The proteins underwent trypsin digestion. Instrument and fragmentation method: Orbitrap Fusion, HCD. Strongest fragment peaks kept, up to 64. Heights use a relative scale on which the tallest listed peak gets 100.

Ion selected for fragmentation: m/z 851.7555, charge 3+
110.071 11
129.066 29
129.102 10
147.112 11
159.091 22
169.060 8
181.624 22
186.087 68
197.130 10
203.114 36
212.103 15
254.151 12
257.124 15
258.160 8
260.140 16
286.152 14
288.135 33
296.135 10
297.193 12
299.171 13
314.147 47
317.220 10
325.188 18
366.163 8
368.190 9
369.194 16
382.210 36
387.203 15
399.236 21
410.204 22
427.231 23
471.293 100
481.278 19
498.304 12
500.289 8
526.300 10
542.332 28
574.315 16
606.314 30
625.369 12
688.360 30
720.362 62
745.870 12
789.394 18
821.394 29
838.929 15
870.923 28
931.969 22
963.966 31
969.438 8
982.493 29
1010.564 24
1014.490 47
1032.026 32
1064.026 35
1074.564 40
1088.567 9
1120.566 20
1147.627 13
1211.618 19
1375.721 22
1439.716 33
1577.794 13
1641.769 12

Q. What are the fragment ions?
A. 147.11 y1 +K, 317.22 y3 +GL, 471.29 y5 +PG, 542.33 y6 +A, 1074.56 y11, 606.31 y12 2+ +H, 1439.72 y14 +PM, 720.36 y14 2+, 1641.77 y16 +SD, 821.39 y16 2+, 870.92 y17 2+ +V, 963.97 y18 2+ +W, 1014.49 y19 2+ +T, 1064.03 y20 2+ +V, 1120.57 y21 2+ +I, 129.07 b2 +GA, 186.09 b3 +G, 314.15 b4 +Q, 427.23 b5 +I, 526.30 b6 +V, 1211.62 b12, 129.10 y1-H2O, 625.37 y7-CH4SO, 1010.56 y11-CH4SO, 1147.63 y12-CH4SO, 574.32 y12-CH4SO 2+, 1375.72 y14-CH4SO, 688.36 y14-CH4SO 2+, 789.39 y16-CH4SO 2+, 838.93 y17-CH4SO 2+, 931.97 y18-CH4SO 2+, 1032.03 y20-CH4SO 2+, 1088.57 y21-CH4SO 2+, 296.14 b4-H2O, 410.20 b5-NH3, 982.49 b10-NH3, 286.15 a4, 399.24 a5, 498.30 a6, 212.10 internal PGG, 257.12 internal AGQ, 260.14 internal TW-CO, 288.14 internal TW, 299.17 internal GQI, 325.19 internal PGGL, 366.16 internal PMH, 369.19 internal VTW-H2O, 387.20 internal VTW, 500.29 internal IVTW, 110.07 H immonium, 159.09 W immonium

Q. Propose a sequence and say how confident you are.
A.
#1 GAGQIVTWVSDPMHGNTIM[+15.9949]APGGLK (99%)

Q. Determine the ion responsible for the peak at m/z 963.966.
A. Ion: y18 2+. m/z: 963.966. Corresponds to the last 18 residues (WVSDPMHGNTIMAPGGLK), charge 2+.

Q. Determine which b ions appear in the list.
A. b2, b3, b4, b5, b6 and b12.

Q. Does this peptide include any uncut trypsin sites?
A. No missed sites.